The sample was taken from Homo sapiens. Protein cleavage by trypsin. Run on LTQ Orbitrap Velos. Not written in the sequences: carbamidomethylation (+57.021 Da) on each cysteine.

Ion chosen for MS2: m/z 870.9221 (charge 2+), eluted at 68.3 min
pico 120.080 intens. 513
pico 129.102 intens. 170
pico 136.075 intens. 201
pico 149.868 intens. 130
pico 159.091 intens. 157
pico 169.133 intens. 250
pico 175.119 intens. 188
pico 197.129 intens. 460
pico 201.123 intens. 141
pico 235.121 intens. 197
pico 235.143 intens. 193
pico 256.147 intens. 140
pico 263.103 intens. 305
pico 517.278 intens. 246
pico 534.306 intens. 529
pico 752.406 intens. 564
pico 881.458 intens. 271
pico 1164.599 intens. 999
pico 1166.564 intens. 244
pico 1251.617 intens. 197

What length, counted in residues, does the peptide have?
14 residues long.

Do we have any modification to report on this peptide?
No, nothing to report.

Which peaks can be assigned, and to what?
175.119 y1
534.306 y4
752.406 y6
881.458 y7
1164.599 y9
1251.617 y10
263.103 b2
517.278 y4-17
169.133 int(PV-28)
197.129 int(PV)
120.080 immonium F
136.075 immonium Y
159.091 immonium W

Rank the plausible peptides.
- FDLNSPWEAFPVYR (confidence 0.99)